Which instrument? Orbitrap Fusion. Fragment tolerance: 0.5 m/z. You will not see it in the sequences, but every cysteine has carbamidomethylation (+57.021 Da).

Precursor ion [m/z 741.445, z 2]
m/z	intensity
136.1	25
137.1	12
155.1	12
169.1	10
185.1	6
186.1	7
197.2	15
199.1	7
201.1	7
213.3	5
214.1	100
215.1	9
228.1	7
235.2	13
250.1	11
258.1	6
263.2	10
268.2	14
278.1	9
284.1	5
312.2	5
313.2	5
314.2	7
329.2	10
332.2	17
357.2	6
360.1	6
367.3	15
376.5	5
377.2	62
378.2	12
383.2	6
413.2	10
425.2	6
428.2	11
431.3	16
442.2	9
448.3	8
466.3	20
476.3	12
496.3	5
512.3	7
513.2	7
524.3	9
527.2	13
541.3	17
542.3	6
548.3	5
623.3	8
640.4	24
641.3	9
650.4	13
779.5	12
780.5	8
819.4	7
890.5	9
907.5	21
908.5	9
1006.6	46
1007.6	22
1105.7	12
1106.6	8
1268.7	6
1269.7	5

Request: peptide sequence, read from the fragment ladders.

Since the precursor at m/z 741.445 has charge 2+, its neutral mass is 1480.875 Da.

y ladder (C-terminus first), start = water + proton (19.018):
y? 155.1: +136.1 = a gap, not read here
y? 268.2: +113.1 = L/I
y? 367.3: +99.1 = V
y? 466.3: +99.0 = V
y? 650.4: +184.1 = a mass that would fit A + L/I, or P + S
y? 779.5: +129.1 = E
y? 907.5: +128.0 = K/Q
y? 1006.6: +99.1 = V
y? 1105.7: +99.1 = V
y? 1268.7: +163.0 = Y
From: last y ion; to: whole peptide (MH+); difference: 213.2 = a mass that would fit G + R, or N + V

b ions in order from the N-terminus, measured from a proton (1.007):
b2 214.1: +213.1 = a mass that would fit G + R, or N + V
b3 377.2: +163.1 = Y
b4 476.3: +99.1 = V

Putting the steps together: (213.1 Da)YVV(K/Q)E(184.1 Da)VVL(136.1 Da). This is not a full sequence. L stands for leucine or isoleucine, which have the same mass.

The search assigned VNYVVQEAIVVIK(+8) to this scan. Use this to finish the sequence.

213.1 = VN (calculated 213.111)
184.1 = AI (calculated 184.121)
136.1 = K(+8) (calculated 136.109)
The peptide's calculated mass is 1480.874 Da.

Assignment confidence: 0.99
Fragment assignments:
b_2	214.1
b_3	377.2
y_9	1006.6
immonium Y	136.1
y_9+i	1007.6
y_8	907.5
y_4	466.3
b_2-NH3	197.2
y_3	367.3
y_2	268.2
y_6	650.4
y_10	1105.7
b_3+i	378.2
y_1	155.1
y_7	779.5
b_4	476.3
y_2-H2O	250.1
y_8+i	908.5
y_8-NH3	890.5
y_10+i	1106.6
a_4 or y_4-H2O	448.3
y_7+i	780.5
a_2	186.1
b_3-NH3	360.1
y_11	1268.7
y_11+i	1269.7